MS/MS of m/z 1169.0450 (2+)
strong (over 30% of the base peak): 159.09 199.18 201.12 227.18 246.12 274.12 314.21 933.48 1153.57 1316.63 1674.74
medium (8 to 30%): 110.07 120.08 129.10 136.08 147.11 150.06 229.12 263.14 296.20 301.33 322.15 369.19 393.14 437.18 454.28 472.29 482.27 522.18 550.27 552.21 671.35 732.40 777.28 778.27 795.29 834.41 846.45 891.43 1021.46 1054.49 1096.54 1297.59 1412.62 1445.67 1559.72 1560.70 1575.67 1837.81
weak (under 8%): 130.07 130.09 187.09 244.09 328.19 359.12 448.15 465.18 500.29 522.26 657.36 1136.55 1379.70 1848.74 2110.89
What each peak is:
y1 150.06
y2 263.14
y6 732.40
y7 846.45
y8 933.48
y9 1096.54
y10 1153.57
y11 1316.63
y12 1445.67
y13 1559.72
y14 1674.74
y15 1837.81
b2 227.18
b3 314.21
b4 500.29
b8 1021.46
y10-NH3 1136.55
b3-H2O 296.20
b4-H2O 482.27
a2 199.18
a4 472.29
internal IS 201.12
internal DL 229.12
internal NE 244.09
internal SW-CO 246.12
internal SW 274.12
internal VDL 328.19
internal DNE 359.12
internal YDN 393.14
internal SWY 437.18
internal WYD 465.18
internal YDNE 522.18
internal ISWY 550.27
internal SWYD 552.21
imm Y 136.08
imm W 159.09
Match: LISWYDNEYGYSNRVVDLM
Est. probability: 0.99
PTMs: none
Formula: C106H153N25O33S
Calculated mass: 2336.0783 Da
Share of listed intensity explained: 75%
Backbone bonds with an ion: 14 of 18
Observed mass: 2336.075 Da

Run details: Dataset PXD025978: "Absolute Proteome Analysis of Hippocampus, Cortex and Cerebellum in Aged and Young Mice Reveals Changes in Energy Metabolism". The biological material was derived from Mus musculus. Recorded for this sample: strain: C57BL/10J; extract: SDS lysate, MED FASP LysC and trypsin digest. Proteolysis was carried out with trypsin. The mass spectrometer used was Q Exactive HF, with HCD as the fragmentation method.